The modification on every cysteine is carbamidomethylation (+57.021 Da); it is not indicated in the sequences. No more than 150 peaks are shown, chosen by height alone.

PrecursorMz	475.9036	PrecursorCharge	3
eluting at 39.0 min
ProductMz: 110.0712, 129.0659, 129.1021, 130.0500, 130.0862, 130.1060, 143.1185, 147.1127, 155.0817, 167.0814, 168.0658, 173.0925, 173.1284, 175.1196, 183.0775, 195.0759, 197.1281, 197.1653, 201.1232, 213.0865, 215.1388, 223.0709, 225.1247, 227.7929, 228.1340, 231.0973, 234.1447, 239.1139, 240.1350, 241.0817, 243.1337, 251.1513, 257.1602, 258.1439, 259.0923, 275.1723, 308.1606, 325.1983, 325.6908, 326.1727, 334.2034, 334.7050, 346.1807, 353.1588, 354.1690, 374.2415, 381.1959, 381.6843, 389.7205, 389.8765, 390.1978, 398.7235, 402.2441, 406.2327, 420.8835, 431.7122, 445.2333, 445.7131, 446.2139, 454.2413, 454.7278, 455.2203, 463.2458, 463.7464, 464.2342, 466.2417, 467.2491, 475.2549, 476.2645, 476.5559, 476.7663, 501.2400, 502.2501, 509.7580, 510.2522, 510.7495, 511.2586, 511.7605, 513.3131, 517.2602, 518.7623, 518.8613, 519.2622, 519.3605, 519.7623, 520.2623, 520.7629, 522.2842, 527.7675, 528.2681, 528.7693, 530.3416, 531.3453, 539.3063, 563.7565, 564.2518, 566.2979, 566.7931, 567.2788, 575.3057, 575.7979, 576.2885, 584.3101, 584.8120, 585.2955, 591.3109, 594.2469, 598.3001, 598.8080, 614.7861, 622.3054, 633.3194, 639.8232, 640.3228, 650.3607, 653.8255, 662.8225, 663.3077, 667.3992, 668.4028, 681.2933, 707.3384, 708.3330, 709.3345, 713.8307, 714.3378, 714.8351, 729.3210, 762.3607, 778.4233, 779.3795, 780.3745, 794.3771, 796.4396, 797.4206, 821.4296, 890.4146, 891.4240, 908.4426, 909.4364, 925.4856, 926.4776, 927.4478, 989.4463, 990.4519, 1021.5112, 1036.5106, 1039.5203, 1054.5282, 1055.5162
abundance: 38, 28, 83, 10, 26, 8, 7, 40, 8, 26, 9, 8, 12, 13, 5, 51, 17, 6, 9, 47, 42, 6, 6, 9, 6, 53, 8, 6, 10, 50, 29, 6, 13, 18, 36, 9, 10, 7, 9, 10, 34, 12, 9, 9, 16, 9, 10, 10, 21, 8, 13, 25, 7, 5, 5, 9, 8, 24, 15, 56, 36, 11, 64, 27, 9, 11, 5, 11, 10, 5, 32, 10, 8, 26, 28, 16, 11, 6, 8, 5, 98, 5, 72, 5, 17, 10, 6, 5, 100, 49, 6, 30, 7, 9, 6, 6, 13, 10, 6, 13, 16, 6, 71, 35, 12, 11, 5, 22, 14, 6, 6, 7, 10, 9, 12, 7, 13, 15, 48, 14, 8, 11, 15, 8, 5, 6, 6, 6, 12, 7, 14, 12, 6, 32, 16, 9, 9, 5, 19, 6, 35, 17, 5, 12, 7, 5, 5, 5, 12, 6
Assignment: EELEEEHRVQK (confidence 99%)
Mods: none | Elemental formula: C59H96N18O23 | Calculated monoisotopic mass: 1424.6896 Da | Mass error: -0.4 ppm | Matched intensity: 57% | Backbone bonds with an ion: 9 of 10 | Protein match: Matrix-remodeling-associated protein 7 (Mxra7, Q9CZH7) | Taxon: Mus musculus | Order not shown by the fragments: none
Fragment matches: y1 at 147.11, y2 at 275.17, y3 at 374.24, y4 at 530.34, y5 at 667.40, y5^2 at 334.20, y6 at 796.44, y6^2 at 398.72, y7 at 925.49, y7^2 at 463.25, y8 at 1054.53, y8^2 at 527.77, y9^2 at 584.31, y9^3 at 389.88, b2 at 259.09, y1-H2O at 129.10, y1-NH3 at 130.09, y2-NH3 at 258.14, y4-NH3 at 513.31, y4-NH3^2 at 257.16, y5-NH3^2 at 325.69, y6-H2O^2 at 389.72, y7-H2O^2 at 454.24, y7-NH3^2 at 454.73, y8-H2O at 1036.51, y8-H2O^2 at 518.76, y9-H2O^2 at 575.31, y9-NH3^2 at 575.80, y10-H2O^2 at 639.82, b2-H2O at 241.08, b3-H2O at 354.17, a2 at 231.10, internal EL-CO at 215.14, internal EL-H2O at 225.12, internal VQ at 228.13, internal EL at 243.13, immonium H at 110.07, y1-H2O M+1 at 130.11, y5^2 M+1 at 334.71, y7^2 M+1 at 463.75, y8-H2O^2 M+1 at 519.26, y8-H2O^2 M+2 at 519.76, y8-H2O^2 M+3 at 520.26, y8^2 M+1 at 528.27, y8^2 M+2 at 528.77, y4 M+1 at 531.35, y9^2 M+1 at 584.81, y10-H2O^2 M+1 at 640.32, y5 M+1 at 668.40

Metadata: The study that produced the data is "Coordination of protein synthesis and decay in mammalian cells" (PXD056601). The material is from Mus musculus. For digestion, trypsin was used. Mass spectrometer: Orbitrap Exploris 480. Fragmentation method: HCD.